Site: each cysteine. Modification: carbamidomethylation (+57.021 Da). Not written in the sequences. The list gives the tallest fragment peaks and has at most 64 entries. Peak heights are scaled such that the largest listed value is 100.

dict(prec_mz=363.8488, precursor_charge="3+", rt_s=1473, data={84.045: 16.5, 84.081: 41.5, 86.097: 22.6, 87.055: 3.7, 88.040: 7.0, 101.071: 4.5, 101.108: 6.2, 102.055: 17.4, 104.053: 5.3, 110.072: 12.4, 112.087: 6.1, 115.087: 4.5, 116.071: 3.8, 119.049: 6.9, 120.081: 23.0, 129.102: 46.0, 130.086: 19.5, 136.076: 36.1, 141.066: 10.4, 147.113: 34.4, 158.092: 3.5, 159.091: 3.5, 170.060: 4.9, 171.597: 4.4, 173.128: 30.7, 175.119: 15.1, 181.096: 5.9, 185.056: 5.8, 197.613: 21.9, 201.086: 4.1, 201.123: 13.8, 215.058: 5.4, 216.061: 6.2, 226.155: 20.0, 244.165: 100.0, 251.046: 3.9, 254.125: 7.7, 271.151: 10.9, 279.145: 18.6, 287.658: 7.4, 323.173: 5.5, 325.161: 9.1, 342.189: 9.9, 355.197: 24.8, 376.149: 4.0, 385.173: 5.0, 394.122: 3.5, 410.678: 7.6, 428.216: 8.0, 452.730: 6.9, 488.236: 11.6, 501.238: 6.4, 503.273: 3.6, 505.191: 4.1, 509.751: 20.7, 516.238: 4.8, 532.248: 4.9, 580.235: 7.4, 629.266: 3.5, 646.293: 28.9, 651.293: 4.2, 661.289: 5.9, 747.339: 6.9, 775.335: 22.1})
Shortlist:
1. ANRPYDEPK	0.99
Modified residues: none; Molecular formula: C47H72N14O16; Precursor error: -0.5 ppm; Bond coverage: 7 of 8; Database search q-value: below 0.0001; Protein's organism: Mus musculus; Order not shown by the fragments: D6-E7
Peak identities: y1 at 147.113 | y2 at 244.165 | y4 at 488.236 | y5 at 651.293 | y7^2 at 452.730 | y8^2 at 509.751 | b3 at 342.189 | b3^2 at 171.597 | y1-H2O at 129.102 | y1-NH3 at 130.086 | y2-H2O at 226.155 | y3-H2O at 355.197 | y8-NH3^2 at 501.238 | b3-NH3 at 325.161 | a2 at 158.092 | internal PYD at 376.149 | internal PYDE at 505.191 | internal RPYD at 532.248 | Imm-E-H2O at 84.045 | Imm-K-NH3 at 84.081 | Imm-N at 87.055 | Imm-D at 88.040 | Imm-K at 101.108 | Imm-E at 102.055 | Imm-R-NH3 at 112.087 | Imm-Y at 136.076

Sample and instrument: The sample derives from Mus musculus. Sample conditions: genotype: wild type. Digestion of the proteins employed trypsin. Setup: Q Exactive Plus, HCD.